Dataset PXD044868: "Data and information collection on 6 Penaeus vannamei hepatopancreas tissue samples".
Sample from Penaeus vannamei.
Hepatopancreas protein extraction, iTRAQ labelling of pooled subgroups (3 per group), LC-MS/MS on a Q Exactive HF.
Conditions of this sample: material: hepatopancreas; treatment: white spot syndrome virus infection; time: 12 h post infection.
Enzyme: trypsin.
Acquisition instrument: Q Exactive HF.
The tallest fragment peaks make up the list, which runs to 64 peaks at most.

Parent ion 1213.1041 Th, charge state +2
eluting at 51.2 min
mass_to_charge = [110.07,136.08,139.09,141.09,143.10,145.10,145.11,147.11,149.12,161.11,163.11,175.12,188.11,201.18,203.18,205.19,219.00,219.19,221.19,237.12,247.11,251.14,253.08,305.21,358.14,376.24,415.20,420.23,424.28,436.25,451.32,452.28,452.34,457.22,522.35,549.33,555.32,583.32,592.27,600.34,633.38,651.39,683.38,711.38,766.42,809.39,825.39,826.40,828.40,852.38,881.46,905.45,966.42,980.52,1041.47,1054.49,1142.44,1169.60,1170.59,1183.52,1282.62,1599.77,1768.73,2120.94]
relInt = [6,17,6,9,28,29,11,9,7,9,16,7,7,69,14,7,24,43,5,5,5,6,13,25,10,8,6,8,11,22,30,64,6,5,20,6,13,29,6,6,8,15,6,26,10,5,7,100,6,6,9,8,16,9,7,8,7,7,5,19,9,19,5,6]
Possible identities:
  (itraq8)-FMQDPMEVYVDDEAK(itraq8) (secure, 99%)
PTMs: an iTRAQ 8-plex tag on the N-terminus and an iTRAQ 8-plex tag on K15 | Precursor mass error: +5.5 ppm | Intensity explained: 47% | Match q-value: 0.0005 | Protein: RNA helicase (C7M84_007670, A0A423TBN8) | Species: Penaeus vannamei | Measured neutral mass: 2424.194 Da | Stretches of unproven order: P5-M6
Fragment annotation: 451.32 is y1 | 522.35 is y2 | 651.39 is y3 | 766.42 is y4 | 881.46 is y5 | 980.52 is y6 | 1599.77 is y11 | 452.28 is b1 | 583.32 is b2 | 711.38 is b3 | 826.40 is b4 | 1054.49 is b6 | 1183.52 is b7 | 1282.62 is b8 | 633.38 is y3-H2O | 809.39 is b4-NH3 | 905.45 is b5-H2O | 424.28 is a1 | 555.32 is a2 | 683.38 is a3 | 358.14 is internal PME | 136.08 is Imm-Y